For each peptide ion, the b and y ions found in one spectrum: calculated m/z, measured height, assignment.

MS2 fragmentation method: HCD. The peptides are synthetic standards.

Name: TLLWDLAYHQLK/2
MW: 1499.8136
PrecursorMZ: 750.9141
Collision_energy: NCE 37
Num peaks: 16
147.113 9 y1
215.139 100 b2
260.197 5 y2
328.223 11 b3
388.255 13 y3
514.302 2 b4
525.314 31 y4
587.306 3 y9²⁺
629.329 2 b5
643.848 2 y10²⁺
688.378 24 y5
759.415 22 y6
872.499 21 y7
987.526 33 y8
1173.605 24 y9
1286.689 10 y10

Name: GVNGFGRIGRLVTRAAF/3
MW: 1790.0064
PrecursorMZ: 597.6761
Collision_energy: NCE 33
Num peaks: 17
157.097 18 b2
166.086 100 y1
237.123 8 y2
271.140 6 b3
464.262 4 y4
475.230 3 b5
495.796 5 y9²⁺
507.783 23 b10²⁺
552.338 5 y10²⁺
565.309 13 y5
664.378 9 y6
664.383 9 b13²⁺
760.944 8 y14²⁺
777.462 16 y7
777.952 6 b15²⁺
801.437 15 b8
817.966 12 y15²⁺

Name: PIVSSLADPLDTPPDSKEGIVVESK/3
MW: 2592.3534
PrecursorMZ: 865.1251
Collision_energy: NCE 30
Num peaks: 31
147.113 10 y1
211.144 100 b2
234.145 25 y2
310.213 35 b3
363.187 10 y3
397.245 10 b4
462.256 12 y4
484.277 7 b5
538.303 7 y10²⁺
561.324 12 y5
597.361 5 b6
644.343 9 y12²⁺
668.398 7 b7
692.870 82 y13²⁺
731.430 7 y7
743.393 19 y14²⁺
783.425 31 b8
860.472 7 y8
905.975 64 y17²⁺
963.489 9 y18²⁺
999.007 14 y19²⁺
1075.599 12 y10
1099.065 7 y21²⁺
1108.589 5 b11
1142.581 15 y22²⁺
1190.626 6 y11
1192.116 19 y23²⁺
1287.679 19 y12
1384.732 46 y13
1485.780 14 y14
1600.807 7 y15

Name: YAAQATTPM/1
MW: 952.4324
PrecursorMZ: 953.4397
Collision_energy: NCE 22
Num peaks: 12
235.108 3 b2
247.111 11 y2
306.145 3 b3
348.159 7 y3
434.203 13 b4
505.241 27 b5
520.244 4 y5
606.288 23 b6
648.302 8 y6
707.336 100 b7
719.339 2 y7
804.389 3 b8

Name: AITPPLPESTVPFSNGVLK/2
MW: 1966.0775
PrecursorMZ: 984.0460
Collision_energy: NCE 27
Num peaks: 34
147.113 1 y1
185.128 3 b2
260.197 2 y2
286.176 2 b3
359.265 1 y3
383.229 1 b4
416.287 1 y4
480.282 1 b5
530.330 1 y5
593.366 5 b6
617.362 1 y6
687.867 2 y13²⁺
690.419 1 b7
744.409 1 y14²⁺
764.430 1 y7
792.935 1 y15²⁺
819.461 1 b8
841.462 100 y16²⁺
861.483 8 y8
891.985 8 y17²⁺
906.493 1 b9
960.551 1 y9
1007.541 1 b10
1061.599 1 y10
1106.609 1 b11
1148.631 1 y11
1277.674 1 y12
1350.730 1 b13
1374.726 12 y13
1487.810 1 y14
1584.863 3 y15
1681.916 2 y16
1707.895 1 b17
1782.964 1 y17

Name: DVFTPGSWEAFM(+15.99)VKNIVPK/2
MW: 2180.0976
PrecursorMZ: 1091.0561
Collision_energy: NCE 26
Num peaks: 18
215.103 3 b2
244.166 76 y2
343.234 13 y3
362.171 22 b3
463.219 28 b4
570.361 4 y5
698.456 7 y6
704.325 4 b7
859.950 100 y15²⁺
910.474 34 y16²⁺
919.943 8 b16²⁺
944.560 3 y8
969.477 8 b17²⁺
984.008 14 y17²⁺
1033.543 7 y18²⁺
1162.665 6 y10
1291.708 9 y11
1718.893 11 y15

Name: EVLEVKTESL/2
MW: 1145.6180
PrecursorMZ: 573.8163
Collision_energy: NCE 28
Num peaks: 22
132.102 33 y1
219.134 47 y2
229.118 91 b2
338.697 1 y6²⁺
342.202 26 b3
348.177 1 y3
403.219 1 y7²⁺
449.224 6 y4
459.761 25 y8²⁺
471.245 13 b4
508.269 1 b9²⁺
509.295 2 y9²⁺
570.313 5 b5
577.319 80 y5
676.388 100 y6
698.408 1 b6
799.456 2 b7
805.430 77 y7
918.514 82 y8
928.499 6 b8
1015.531 4 b9
1017.583 1 y9

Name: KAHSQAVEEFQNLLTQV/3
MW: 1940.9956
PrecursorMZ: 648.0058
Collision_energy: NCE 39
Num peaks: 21
118.086 79 y1
200.139 45 b2
246.145 29 y2
312.167 37 b6²⁺
337.198 37 b3
347.193 24 y3
361.701 27 b7²⁺
426.222 34 b8²⁺
490.743 100 b9²⁺
552.289 22 b5
564.278 52 b10²⁺
623.326 60 b6
628.307 56 b11²⁺
685.328 60 b12²⁺
722.394 75 b7
741.870 17 b13²⁺
851.437 49 b8
980.480 85 b9
1127.548 39 b10
1255.607 11 b11
1369.650 8 b12

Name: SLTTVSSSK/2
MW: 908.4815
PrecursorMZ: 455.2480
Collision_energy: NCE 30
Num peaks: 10
147.113 11 y1
201.123 38 b2
234.145 7 y2
302.171 5 b3
321.177 11 y3
355.190 2 y7²⁺
408.209 27 y4
507.277 25 y5
608.325 31 y6
709.373 100 y7

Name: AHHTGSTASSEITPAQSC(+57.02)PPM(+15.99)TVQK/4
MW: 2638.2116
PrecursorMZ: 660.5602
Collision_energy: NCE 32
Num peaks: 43
147.113 5 y1
209.103 6 b2
275.171 5 y2
346.162 5 b3
346.659 4 b7²⁺
360.191 2 y6²⁺
374.240 2 y3
382.178 14 b8²⁺
408.718 46 y7²⁺
425.694 10 b9²⁺
447.210 3 b4
469.210 4 b10²⁺
475.287 4 y4
488.733 4 y8²⁺
504.231 3 b5
533.731 31 b11²⁺
555.261 4 b17³⁺
590.273 15 b12²⁺
591.263 7 b6
596.278 3 y10²⁺
622.323 4 y5
631.797 20 y11²⁺
640.797 32 b13²⁺
680.323 20 y12²⁺
689.323 5 b14²⁺
692.311 3 b7
719.376 18 y6
724.842 8 b15²⁺
730.847 8 y13²⁺
763.348 10 b8
788.871 4 b16²⁺
816.428 100 y7
832.387 9 b17²⁺
850.380 5 b9
937.412 3 b10
976.459 10 y8
1063.491 15 y9
1066.455 18 b11
1179.539 9 b12
1191.550 3 y10
1262.587 13 y11
1280.587 11 b13
1359.640 2 y12